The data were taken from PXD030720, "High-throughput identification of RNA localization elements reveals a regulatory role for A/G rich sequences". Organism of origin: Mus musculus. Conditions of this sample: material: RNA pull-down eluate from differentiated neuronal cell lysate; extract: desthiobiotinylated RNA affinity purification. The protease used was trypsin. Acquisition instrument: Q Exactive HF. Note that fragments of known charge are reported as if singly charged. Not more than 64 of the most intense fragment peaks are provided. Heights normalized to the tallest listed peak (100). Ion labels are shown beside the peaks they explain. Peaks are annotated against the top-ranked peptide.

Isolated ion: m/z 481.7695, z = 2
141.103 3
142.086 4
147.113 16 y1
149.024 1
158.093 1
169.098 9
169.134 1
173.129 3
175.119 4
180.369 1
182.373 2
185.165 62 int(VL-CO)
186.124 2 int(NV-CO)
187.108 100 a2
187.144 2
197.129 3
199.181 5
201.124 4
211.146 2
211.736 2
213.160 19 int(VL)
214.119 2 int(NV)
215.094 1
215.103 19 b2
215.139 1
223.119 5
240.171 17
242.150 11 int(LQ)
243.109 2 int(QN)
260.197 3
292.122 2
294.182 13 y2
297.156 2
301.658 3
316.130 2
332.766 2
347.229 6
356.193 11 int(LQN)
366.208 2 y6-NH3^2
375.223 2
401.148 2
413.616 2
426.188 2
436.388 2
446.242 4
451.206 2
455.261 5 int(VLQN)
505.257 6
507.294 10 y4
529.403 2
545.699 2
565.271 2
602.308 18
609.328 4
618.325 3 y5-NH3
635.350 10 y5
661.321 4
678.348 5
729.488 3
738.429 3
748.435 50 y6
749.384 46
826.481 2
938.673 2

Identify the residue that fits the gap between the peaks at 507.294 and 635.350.
The distance between the peaks is 128.056, which fits the residue mass of glutamine (Q), 128.059.

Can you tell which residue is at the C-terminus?
Residue: lysine (K).

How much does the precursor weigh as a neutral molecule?
961.524 Da, obtained as 2 × (m/z − 1.00728).

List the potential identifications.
{"DVLQNVFK": 0.98}

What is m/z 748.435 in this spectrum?
At m/z 748.435: y6, corresponding to the last 6 residues (LQNVFK), charge 1+.